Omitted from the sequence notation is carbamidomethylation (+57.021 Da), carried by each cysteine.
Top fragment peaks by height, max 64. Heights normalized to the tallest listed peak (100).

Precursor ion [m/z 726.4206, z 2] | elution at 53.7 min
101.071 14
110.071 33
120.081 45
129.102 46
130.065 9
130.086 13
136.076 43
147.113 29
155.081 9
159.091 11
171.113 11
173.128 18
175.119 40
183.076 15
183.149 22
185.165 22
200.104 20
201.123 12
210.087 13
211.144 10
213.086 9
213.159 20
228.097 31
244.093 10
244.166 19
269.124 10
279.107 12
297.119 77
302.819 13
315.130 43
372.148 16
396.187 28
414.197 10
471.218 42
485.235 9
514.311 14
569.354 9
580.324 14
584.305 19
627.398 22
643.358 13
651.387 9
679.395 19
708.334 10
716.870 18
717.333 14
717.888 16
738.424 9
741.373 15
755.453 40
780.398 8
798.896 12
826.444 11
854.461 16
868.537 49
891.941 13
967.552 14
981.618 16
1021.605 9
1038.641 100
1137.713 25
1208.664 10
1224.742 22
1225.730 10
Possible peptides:
  (+26.02)-NSSVGLIQLNRPK: 90%
Calculated monoisotopic mass: 1450.8256 Da | Precursor mass error: +0.7 ppm | Bonds covered: 10 of 12 | Observed mass: 1450.827 Da | Order not fixed by the main ion series: N1-S2, N10-R11
Fragment assignments:
101.071 14 imm Q
110.071 33 unknown
120.081 45 unknown
129.102 46 y1-18
130.065 9 unknown
130.086 13 y1-17
136.076 43 unknown
147.113 29 y1
155.081 9 unknown
159.091 11 unknown
171.113 11 internal GL
173.128 18 unknown
175.119 40 unknown
183.076 15 unknown
183.149 22 unknown
185.165 22 unknown
200.104 20 a2
201.123 12 unknown
210.087 13 b2-18
211.144 10 unknown
213.086 9 unknown
213.159 20 unknown
228.097 31 b2
244.093 10 unknown
244.166 19 y2
269.124 10 unknown
279.107 12 unknown
297.119 77 b3-18
302.819 13 unknown
315.130 43 b3
372.148 16 unknown
396.187 28 b4-18
414.197 10 b4
471.218 42 b5
485.235 9 unknown
514.311 14 y4
569.354 9 y10(2+)
580.324 14 unknown
584.305 19 b6
627.398 22 y5
643.358 13 unknown
651.387 9 unknown
679.395 19 unknown
708.334 10 unknown
716.870 18 unknown
717.333 14 unknown
717.888 16 unknown
738.424 9 y6-17
741.373 15 unknown
755.453 40 y6
780.398 8 unknown
798.896 12 unknown
826.444 11 unknown
854.461 16 unknown
868.537 49 y7
891.941 13 unknown
967.552 14 unknown
981.618 16 y8
1021.605 9 y9-17
1038.641 100 y9
1137.713 25 y10
1208.664 10 b11
1224.742 22 y11
1225.730 10 unknown

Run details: The sample under study is from Mus musculus. Proteins were subjected to digestion with trypsin. Tandem mass spectra were obtained by HCD.